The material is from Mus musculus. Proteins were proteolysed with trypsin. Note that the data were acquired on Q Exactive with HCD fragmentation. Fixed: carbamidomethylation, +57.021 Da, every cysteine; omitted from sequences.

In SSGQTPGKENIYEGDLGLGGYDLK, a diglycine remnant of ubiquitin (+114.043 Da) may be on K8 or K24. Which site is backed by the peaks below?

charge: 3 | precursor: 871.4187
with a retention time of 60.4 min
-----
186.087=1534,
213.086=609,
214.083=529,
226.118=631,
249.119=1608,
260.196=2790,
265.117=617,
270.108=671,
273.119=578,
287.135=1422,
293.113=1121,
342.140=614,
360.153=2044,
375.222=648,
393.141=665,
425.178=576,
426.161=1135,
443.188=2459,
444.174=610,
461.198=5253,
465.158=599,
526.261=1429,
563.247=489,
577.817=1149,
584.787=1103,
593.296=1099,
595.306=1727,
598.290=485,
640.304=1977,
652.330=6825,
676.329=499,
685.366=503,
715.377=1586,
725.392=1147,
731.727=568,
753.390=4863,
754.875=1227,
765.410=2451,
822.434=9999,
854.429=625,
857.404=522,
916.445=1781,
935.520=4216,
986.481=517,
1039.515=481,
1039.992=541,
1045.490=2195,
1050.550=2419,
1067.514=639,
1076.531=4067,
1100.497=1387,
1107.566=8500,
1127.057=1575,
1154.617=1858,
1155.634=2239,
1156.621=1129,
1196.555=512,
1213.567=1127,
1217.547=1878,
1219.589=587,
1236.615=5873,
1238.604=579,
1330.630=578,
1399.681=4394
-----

Supporting ion data: y8 at 822.434, y11 at 1107.566 and y12 at 1236.615. Fit: K8, not K24. Result: site K8, SSGQTPGK[GG]ENIYEGDLGLGGYDLK.

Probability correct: 99%
Fragment ions: GQ internal = 186.087, b3-H2O = 214.083, y2 = 260.196, YE-CO internal = 265.117, SGQ internal = 273.119, GQT internal = 287.135, YE internal = 293.113, b4-H2O = 342.140, b4 = 360.153, y3 = 375.222, GGYD internal = 393.141, b5-H2O = 443.188, b5-NH3 = 444.174, b5 = 461.198, YEGD internal = 465.158, PGK[GG]E internal = 526.261, y5 = 595.306, b11-H2O++ = 598.290, PGK[GG]EN internal = 640.304, y6 = 652.330, PGK[GG]ENI internal = 753.390, y7 = 765.410, y8 = 822.434, b8 = 857.404, y9 = 935.520, y10 = 1050.550, y19-H2O++ = 1067.514, y19++ = 1076.531, b10 = 1100.497, y11 = 1107.566, y20++ = 1127.057, b11-NH3 = 1196.555, b11 = 1213.567, y22++ = 1219.589, y12 = 1236.615, y13 = 1399.681